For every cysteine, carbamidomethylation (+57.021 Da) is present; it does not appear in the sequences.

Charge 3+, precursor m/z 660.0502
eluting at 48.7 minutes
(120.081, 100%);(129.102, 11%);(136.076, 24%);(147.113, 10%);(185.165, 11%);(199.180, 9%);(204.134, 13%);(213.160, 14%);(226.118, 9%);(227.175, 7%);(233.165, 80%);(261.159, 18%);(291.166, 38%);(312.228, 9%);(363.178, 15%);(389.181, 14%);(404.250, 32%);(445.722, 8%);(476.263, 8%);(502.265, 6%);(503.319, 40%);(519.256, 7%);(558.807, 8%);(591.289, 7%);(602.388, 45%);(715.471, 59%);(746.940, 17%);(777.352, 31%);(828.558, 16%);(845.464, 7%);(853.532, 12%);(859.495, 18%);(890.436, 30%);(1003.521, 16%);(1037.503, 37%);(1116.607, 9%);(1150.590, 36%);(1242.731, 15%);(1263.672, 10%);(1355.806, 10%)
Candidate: FLPQHIDADLILVVLSGK
Confidence in the match: very strong, 99%
PTMs: none
Intensity explained: 81%
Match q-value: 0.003
Precursor neutral mass: 1977.129 Da
Specificity: one end was not made by the enzyme
Order not fixed by the main ion series: F1-L2, P3-Q4, D7-D9
Matched peaks: 147.113 [y1]; 204.134 [y2]; 291.166 [y3]; 404.250 [y4]; 503.319 [y5]; 602.388 [y6]; 715.471 [y7]; 828.558 [y8]; 1242.731 [y12]; 1355.806 [y13]; 746.940 [y14 2+]; 859.495 [y16 2+]; 261.159 [b2]; 1037.503 [b9]; 519.256 [b9 2+]; 1150.590 [b10]; 1263.672 [b11]; 129.102 [y1-H2O]; 233.165 [a2]; 185.165 [internal LV-CO]; 199.180 [internal LI-CO]; 213.160 [internal LV]; 226.118 [internal PQ]; 227.175 [internal LI]; 312.228 [internal LVV]; 363.178 [internal PQH]; 476.263 [internal LPQH]; 591.289 [internal PQHID]; 120.081 [imm(F)]

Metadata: Proteins were digested with trypsin. Which instrument and fragmentation? Q Exactive HF and HCD.